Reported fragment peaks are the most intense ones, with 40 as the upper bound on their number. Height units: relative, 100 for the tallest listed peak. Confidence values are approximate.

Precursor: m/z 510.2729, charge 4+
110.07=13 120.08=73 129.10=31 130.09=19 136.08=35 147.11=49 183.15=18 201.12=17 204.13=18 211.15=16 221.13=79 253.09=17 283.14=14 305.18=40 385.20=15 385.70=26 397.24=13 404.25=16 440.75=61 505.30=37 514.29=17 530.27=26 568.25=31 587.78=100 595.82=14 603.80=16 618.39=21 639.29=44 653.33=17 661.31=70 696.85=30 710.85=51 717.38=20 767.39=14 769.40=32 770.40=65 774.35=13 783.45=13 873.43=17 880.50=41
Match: DIRPEYREDFVLTVTGK
Posterior probability: 99%
PTMs: none
Elemental formula: C91H144N24O29
Monoisotopic mass: 2037.0531 Da
Error: +4.6 ppm
Matched intensity: 49%
Bonds covered: 9 of 16
Protein: Nuclear factor 1 A-type (Nfia, Q02780)
Position in protein: 105-121
Neutral mass: 2037.062 Da
Residues the ladder does not order: D1-E8
Fragment assignments: b9^2+ = 587.78, immonium F = 120.08, b10^2+ = 661.31, b11^2+ = 710.85, y1 = 147.11, y3 = 305.18, y5 = 505.30, immonium Y = 136.08, y1-H2O = 129.10, b8^2+ = 530.27, y6 = 618.39, y1-NH3 = 130.09, y2 = 204.13, a2 = 201.12, y4 = 404.25, b12^2+ = 767.39
Likely also present: DHPAFAPLYFPTELHRK [z=4] - b2 = 253.09, b5 = 568.25, b6 = 639.29, y6 = 783.45, y7 = 880.50

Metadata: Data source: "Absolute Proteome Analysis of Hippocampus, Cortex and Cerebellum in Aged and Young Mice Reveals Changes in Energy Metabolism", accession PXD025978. The analysed material came from Mus musculus. The sample: strain: C57BL/10J; extract: SDS lysate, MED FASP LysC and trypsin digest. The sample was digested using trypsin. Note that the data were acquired on Q Exactive HF with HCD fragmentation.